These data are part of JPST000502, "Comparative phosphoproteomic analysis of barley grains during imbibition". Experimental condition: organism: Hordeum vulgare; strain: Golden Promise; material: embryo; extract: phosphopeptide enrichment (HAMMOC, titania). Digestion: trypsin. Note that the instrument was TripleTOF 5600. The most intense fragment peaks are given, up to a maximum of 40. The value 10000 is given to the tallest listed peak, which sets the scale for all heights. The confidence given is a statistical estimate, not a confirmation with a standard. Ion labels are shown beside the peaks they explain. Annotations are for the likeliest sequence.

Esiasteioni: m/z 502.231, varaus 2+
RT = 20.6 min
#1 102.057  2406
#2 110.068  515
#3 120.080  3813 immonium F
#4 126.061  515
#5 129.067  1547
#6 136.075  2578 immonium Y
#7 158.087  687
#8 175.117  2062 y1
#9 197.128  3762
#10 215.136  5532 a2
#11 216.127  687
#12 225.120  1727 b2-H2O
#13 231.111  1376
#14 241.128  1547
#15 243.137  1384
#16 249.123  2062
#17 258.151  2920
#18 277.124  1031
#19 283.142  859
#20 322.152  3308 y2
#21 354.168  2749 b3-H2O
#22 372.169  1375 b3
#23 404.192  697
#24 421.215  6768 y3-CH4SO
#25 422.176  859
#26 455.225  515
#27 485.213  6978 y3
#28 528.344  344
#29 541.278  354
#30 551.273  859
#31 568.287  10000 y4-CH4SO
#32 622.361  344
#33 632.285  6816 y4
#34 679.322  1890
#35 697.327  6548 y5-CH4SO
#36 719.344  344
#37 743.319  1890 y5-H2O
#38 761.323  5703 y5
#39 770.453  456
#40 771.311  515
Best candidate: ELEFYM(+15.99)R
Reliability: almost certain, 99%
Modifications: oxidation on M6 | Calculated monoisotopic mass: 1002.4481 Da | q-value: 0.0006 | Neutral mass: 1002.447 Da